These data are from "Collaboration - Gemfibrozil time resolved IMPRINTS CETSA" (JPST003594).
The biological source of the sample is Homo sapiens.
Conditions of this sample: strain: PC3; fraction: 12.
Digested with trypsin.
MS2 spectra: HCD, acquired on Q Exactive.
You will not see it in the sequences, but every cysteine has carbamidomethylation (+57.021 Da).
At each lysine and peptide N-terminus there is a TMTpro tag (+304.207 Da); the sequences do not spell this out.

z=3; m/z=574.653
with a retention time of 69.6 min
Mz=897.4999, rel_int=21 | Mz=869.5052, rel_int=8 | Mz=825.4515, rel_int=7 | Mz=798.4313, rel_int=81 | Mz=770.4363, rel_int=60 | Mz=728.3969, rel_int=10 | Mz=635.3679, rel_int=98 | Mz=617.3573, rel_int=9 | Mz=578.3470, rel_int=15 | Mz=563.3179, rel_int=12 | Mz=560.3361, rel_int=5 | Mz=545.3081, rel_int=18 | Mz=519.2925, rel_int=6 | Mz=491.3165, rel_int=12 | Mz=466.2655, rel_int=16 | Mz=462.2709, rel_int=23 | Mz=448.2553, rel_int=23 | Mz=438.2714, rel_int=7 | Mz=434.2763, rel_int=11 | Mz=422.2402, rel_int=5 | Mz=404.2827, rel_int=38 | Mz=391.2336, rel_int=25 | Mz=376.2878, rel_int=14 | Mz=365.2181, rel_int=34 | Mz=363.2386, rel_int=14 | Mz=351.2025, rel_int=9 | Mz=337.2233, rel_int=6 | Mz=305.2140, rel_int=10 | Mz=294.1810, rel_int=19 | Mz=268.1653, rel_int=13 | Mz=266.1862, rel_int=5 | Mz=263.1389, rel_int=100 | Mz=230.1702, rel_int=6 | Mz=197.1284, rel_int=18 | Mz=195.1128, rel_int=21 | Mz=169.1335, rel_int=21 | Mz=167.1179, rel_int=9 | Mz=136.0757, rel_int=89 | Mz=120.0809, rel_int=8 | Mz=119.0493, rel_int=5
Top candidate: VSSGYVPPPVATPF
Reliability: 99%
PTMs: only the fixed ones
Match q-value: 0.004
Peptide ends: one end was not made by the enzyme
Peak labels: 263.1389: y2; 635.3679: b4; 136.0757: imm Y; 798.4313: b5; 770.4363: a5; 404.2827: b1; 365.2181: int(PPVA); 391.2336: int(VPPP); 462.2709: int(PPPVA); 195.1128: int(PP); 897.4999: b6; 169.1335: int(VP-CO); 294.1810: int(VPP); 197.1284: int(VP); 466.2655: int(PPVAT); 578.3470: b3; 376.2878: a1; 268.1653: int(PVA); 563.3179: int(PPPVAT); 491.3165: b2; 305.2140: intact tag; 728.3969: y7; 617.3573: b4-H2O; 167.1179: int(PP-CO); 869.5052: a6; 120.0809: imm F; 825.4515: y8; 560.3361: b3-H2O